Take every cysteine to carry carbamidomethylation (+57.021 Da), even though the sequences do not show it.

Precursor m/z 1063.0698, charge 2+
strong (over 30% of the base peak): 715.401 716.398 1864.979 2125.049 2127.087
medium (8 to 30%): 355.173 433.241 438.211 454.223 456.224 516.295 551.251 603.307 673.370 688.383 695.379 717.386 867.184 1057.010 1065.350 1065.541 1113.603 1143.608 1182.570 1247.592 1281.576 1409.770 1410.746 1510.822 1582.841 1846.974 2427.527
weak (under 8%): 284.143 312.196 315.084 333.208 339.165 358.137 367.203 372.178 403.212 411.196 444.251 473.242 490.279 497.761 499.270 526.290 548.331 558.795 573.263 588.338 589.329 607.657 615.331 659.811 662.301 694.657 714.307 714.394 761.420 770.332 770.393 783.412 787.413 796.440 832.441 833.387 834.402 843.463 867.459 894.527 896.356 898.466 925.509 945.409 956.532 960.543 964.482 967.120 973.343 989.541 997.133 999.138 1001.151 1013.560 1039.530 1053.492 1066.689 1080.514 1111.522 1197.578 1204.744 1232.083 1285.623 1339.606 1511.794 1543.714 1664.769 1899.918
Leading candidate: FLPWATPGLEGAAVPQTLEK
P(correct): 90%
Other possibilities: n/a
PTMs: none
Chemical formula: C100H153N23O28
Intensity explained: 27%
Bonds covered: 8 of 19
From protein: Striated muscle preferentially expressed protein kinase (SPEG, Q15772)
Protein positions: 640-659
Taxon: Homo sapiens
Order taken from the database: P3-A5, P7-E10, A12-V14, P15-Q16, T17-K20
Marked peaks:
490.28  y4
715.40  y6
956.53  y9
1013.56  y10
1409.77  y14
1510.82  y15
1864.98  y18
989.54  y19^2
615.33  b5
1410.75  b14
1846.97  y18-18
526.29  b4-18
456.22  PWAT internal

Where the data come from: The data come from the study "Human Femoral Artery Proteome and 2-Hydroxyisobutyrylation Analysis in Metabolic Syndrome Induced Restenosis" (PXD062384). Sampled organism(s): Homo sapiens. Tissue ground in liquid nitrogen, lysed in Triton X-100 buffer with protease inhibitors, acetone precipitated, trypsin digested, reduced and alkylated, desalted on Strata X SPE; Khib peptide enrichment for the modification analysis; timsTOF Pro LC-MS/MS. Proteolysis: trypsin. Instrument for these spectra: timsTOF Pro. Processing: isotope clusters collapsed and converted to charge 1; other peaks left as measured.